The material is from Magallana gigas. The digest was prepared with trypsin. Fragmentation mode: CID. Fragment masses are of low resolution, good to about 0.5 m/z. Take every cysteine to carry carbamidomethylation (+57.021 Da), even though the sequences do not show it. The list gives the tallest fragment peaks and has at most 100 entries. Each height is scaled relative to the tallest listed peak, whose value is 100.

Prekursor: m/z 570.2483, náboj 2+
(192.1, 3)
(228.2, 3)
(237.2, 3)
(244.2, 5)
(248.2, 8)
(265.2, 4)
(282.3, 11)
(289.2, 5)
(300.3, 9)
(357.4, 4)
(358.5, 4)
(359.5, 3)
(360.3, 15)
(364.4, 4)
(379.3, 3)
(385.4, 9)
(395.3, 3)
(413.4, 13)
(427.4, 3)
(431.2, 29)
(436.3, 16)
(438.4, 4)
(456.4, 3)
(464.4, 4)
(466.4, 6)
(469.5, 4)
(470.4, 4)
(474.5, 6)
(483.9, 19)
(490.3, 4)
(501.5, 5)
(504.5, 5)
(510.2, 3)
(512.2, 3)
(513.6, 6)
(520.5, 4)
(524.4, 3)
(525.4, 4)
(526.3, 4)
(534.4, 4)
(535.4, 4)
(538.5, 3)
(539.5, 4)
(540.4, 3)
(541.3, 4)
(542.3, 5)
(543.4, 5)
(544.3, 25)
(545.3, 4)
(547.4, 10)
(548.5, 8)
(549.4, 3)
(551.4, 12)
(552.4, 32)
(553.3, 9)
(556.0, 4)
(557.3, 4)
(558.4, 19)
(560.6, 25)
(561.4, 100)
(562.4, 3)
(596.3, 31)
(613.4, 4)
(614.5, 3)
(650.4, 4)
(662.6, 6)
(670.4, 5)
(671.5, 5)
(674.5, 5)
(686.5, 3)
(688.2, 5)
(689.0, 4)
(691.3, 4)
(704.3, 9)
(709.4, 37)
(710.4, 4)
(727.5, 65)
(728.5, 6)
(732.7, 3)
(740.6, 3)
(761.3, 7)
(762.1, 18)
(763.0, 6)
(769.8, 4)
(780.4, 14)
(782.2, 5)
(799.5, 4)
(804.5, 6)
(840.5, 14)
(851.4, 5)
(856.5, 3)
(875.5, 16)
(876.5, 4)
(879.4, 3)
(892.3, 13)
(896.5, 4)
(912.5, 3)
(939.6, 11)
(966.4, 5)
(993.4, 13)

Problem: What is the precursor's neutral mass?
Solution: 1138.482 Da [(m/z − 1.00728) × 2].

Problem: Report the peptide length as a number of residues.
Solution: Peptide length = 10 residues.

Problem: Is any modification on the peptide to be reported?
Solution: Yes. The peptide carries the following: acetylation on the N-terminus.

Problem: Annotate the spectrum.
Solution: {"y2": 248.2, "y3": 379.3, "y4": 436.3, "y5": 596.3, "y6": 709.4, "y7": 780.4, "y8": 851.4, "y9": 966.4, "y9++": 483.9, "b2": 289.2, "b3": 360.3, "b4": 431.2, "b5": 544.3, "b6": 704.3, "b7": 761.3, "b8": 892.3, "b9": 993.4, "b5-H2O": 526.3, "p-H2O++": 561.4, "b5 M+1": 545.3, "y6 M+1": 710.4}

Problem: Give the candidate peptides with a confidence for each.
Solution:
1. (+42.01)-MDAALCGMTK: 99%